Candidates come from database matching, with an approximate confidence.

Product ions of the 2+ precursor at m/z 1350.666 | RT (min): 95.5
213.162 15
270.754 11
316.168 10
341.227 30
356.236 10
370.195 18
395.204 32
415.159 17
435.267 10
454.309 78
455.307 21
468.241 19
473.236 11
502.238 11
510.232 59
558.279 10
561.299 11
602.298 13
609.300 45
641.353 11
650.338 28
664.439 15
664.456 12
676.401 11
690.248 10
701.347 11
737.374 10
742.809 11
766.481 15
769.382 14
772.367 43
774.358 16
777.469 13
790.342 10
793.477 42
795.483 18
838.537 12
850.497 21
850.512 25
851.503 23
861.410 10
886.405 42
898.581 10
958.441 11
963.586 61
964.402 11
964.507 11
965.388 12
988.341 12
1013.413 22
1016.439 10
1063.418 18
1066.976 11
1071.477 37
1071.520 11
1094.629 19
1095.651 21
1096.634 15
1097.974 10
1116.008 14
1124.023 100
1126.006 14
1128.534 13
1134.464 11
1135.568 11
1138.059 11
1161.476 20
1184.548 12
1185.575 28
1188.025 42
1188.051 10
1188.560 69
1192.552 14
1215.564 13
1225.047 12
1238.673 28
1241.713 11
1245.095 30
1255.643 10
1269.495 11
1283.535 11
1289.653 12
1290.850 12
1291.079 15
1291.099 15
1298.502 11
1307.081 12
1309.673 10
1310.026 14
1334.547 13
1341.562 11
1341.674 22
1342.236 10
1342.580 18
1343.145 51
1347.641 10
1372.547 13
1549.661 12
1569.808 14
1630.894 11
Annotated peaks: 395.204 (y3); 510.232 (y4); 609.300 (y5); 772.367 (y6); 886.405 (y7); 1071.477 (y9); 1184.548 (y10); 1347.641 (y11); 1549.661 (y13); 1124.023 (y20 2+); 1188.051 (y21 2+); 213.162 (b2); 454.309 (b4); 664.439 (b6); 793.477 (b7); 850.497 (b8); 963.586 (b9); 1094.629 (b10); 1238.673 (b12); 1066.976 (y19-NH3 2+); 1341.674 (prec-H2O 2+); 468.241 (int QPIE); 851.503 (b8 isotope)
Proposed peptides:
- VILQPIEGIMGSDYINANYVDGYR: secure, 99%
PTMs: none | Monoisotopic mass: 2699.3265 Da | Matched intensity: 39% | Backbone bonds with an ion: 18 of 23 | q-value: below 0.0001 | From protein: Receptor-type tyrosine-protein phosphatase S (PTPRS, Q13332) | Order not fixed by the main ion series: V1-I2, P5-I6, N16-A17, G22-R24

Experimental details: The origin of the sample is Homo sapiens. The sample: material: cerebral cortex; clinical group: chronic traumatic encephalopathy; extract: sarkosyl-insoluble fraction. Protein digestion was performed with trypsin. Run on timsTOF Pro.